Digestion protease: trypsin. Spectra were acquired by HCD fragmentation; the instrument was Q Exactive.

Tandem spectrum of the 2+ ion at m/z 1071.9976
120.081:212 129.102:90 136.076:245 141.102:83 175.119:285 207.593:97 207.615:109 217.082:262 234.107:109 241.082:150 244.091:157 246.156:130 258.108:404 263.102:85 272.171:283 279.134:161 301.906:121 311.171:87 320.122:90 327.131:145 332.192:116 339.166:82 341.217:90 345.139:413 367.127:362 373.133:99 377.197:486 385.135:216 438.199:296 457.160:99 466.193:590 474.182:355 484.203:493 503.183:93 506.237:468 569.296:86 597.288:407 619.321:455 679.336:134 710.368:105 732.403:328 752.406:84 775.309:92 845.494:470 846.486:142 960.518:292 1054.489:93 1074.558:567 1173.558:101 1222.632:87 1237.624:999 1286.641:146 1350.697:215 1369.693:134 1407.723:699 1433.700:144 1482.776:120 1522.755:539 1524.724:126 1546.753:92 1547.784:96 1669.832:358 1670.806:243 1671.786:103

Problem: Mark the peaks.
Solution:
175.119,y1+ +R
246.156,y2+ +A
377.197,y3+ +M
506.237,y4+ +E
619.321,y5+ +L
732.403,y6+ +L
845.494,y7+ +L
960.518,y8+ +D
1074.558,y9+ +N
1237.624,y10+ +Y
1350.697,y11+ +L
1407.723,y12+ +G
1522.755,y13+ +D
1669.832,y14+ +F
217.082,b2+ +TD
345.139,b3+ +Q
474.182,b4+ +E
327.131,b3-H2O+
457.160,b4-NH3+
244.091,int(DQ)
258.108,int(QE)
263.102,int(FD)
320.122,int(FDG)
373.133,int(DQE)
120.081,imm F
136.076,imm Y

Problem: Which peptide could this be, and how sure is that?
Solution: TDQEFDGLYNDLLLEMAR (confidence 90%)